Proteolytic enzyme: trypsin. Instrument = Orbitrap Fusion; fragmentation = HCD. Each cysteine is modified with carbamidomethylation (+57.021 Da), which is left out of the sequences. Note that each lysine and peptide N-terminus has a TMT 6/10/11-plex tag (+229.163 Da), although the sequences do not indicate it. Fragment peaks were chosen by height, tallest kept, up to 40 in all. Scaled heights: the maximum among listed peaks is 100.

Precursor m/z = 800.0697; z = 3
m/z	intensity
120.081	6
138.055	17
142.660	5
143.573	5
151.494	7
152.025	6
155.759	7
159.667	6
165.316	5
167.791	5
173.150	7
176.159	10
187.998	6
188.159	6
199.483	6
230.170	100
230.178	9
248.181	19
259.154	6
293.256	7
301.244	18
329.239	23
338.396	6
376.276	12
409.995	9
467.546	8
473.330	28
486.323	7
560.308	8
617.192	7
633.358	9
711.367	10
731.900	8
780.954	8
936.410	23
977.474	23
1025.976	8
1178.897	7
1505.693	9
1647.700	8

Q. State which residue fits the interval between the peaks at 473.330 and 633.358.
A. It works out to 160.028, which fits cysteine (C) with carbamidomethylation (residue mass 160.031).

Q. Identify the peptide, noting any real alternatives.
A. VACTCDQKPCSCPK (confidence 99%)

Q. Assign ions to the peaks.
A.
tag ion 230.170
a(1) 301.244
b(1) 329.239
y(1) 376.276
y(2) 473.330
b(3) 560.308
y(3) 633.358
b(8)^2 711.367
y(8)^2 731.900
b(6) 936.410
y(6) 977.474

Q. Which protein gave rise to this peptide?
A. Glutamate decarboxylase 2 (Gad2, Q05683), residues 71 to 84.

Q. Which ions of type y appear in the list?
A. y1, y2, y3, y6 and y8.

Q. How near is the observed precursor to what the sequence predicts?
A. The expected m/z is 800.0700, making the error -0.4 ppm.

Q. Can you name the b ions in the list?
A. b1, b3, b6 and b8.